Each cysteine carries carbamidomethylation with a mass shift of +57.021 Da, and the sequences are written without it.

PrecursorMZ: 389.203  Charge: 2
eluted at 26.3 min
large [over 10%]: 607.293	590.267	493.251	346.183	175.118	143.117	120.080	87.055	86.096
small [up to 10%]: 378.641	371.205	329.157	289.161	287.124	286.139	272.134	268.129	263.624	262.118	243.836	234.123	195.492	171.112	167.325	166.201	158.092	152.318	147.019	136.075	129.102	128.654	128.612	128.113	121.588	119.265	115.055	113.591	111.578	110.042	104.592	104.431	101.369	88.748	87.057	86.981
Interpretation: GLNFGNR (almost certain)
Elemental formula: C33H52N12O10; Monoisotopic mass: 776.3929 Da; Matched intensity: 78%; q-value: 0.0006; From protein: Vitamin K epoxide reductase domain-containing protein (Fjoh_1294, A5FKE9); Organism: Flavobacterium johnsoniae; Precursor neutral mass: 776.391 Da; Order not fixed by the main ion series: G1-L2
What each peak is:
| m/z | ion |
|---|---|
| 175.118 | y1 |
| 289.161 | y2 |
| 346.183 | y3 |
| 493.251 | y4 |
| 607.293 | y5 |
| 171.112 | b2 |
| 158.092 | y1-NH3 |
| 272.134 | y2-NH3 |
| 329.157 | y3-NH3 |
| 590.267 | y5-NH3 |
| 268.129 | b3-NH3 |
| 143.117 | a2 |
| 234.123 | NF-CO internal |
| 262.118 | NF internal |
| 86.096 | immonium L/I |
| 87.055 | immonium N |
| 120.080 | immonium F |

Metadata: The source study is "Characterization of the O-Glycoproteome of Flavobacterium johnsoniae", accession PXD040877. Sample species: Flavobacterium johnsoniae UW101. Conditions of this sample: strain: UW101; extract: SDS-PAGE gel bands, trypsin digest. Proteins were subjected to digestion with trypsin. Tandem mass spectra were obtained on Orbitrap Fusion Lumos.